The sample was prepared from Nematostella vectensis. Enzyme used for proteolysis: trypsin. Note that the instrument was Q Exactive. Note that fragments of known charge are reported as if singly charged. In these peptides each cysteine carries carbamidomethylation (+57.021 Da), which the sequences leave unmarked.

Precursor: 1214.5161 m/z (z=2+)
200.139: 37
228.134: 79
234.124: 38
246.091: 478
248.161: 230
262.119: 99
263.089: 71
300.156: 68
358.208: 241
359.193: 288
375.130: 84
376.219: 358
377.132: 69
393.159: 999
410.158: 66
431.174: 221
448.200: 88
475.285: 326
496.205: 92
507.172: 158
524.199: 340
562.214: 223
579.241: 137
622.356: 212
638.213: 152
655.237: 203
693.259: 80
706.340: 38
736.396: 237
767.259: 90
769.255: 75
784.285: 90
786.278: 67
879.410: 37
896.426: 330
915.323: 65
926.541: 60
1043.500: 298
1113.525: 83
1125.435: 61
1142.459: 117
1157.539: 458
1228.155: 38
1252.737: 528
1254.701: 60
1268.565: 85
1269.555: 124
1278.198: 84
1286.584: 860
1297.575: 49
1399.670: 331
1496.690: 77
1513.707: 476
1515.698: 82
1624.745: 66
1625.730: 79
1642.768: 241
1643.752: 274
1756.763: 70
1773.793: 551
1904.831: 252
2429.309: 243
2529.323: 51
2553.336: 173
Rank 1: MNFMMMENIENFCNFVQTK
Confidence: almost certain, 99%
PTMs: only the fixed ones | Formula: C104H158N26O31S5 | Calculated monoisotopic mass: 2427.0190 Da | Error: -0.6 ppm | Intensity explained: 77% | Residues the ladder does not order: M1-N2, T18-K19
Assigned peaks:
200.139: 37 = int NI-CO
228.134: 79 = int NI
234.124: 38 = int NF-CO
246.091: 478 = b2
248.161: 230 = y2
262.119: 99 = int NF
263.089: 71 = int MM
300.156: 68 = ?
358.208: 241 = y3-H2O
359.193: 288 = y3-NH3
375.130: 84 = int MEN
376.219: 358 = y3
377.132: 69 = ?
393.159: 999 = b3
410.158: 66 = int FMM
431.174: 221 = ?
448.200: 88 = ?
475.285: 326 = y4
496.205: 92 = a4
507.172: 158 = b4-NH3
524.199: 340 = b4
562.214: 223 = ?
579.241: 137 = ?
622.356: 212 = y5
638.213: 152 = b5-NH3
655.237: 203 = b5
693.259: 80 = ?
706.340: 38 = ?
736.396: 237 = y6
767.259: 90 = ?
769.255: 75 = b6-NH3
784.285: 90 = ?
786.278: 67 = b6
879.410: 37 = y7-NH3
896.426: 330 = y7
915.323: 65 = b7
926.541: 60 = ?
1043.500: 298 = y8
1113.525: 83 = ?
1125.435: 61 = ?
1142.459: 117 = b9
1157.539: 458 = y9
1228.155: 38 = ?
1252.737: 528 = ?
1254.701: 60 = ?
1268.565: 85 = y10-H2O
1269.555: 124 = y10-NH3
1278.198: 84 = ?
1286.584: 860 = y10
1297.575: 49 = ?
1399.670: 331 = y11
1496.690: 77 = y12-NH3
1513.707: 476 = y12
1515.698: 82 = ?
1624.745: 66 = y13-H2O
1625.730: 79 = y13-NH3
1642.768: 241 = y13
1643.752: 274 = ?
1756.763: 70 = y14-NH3
1773.793: 551 = y14
1904.831: 252 = y15
2429.309: 243 = ?
2529.323: 51 = ?
2553.336: 173 = ?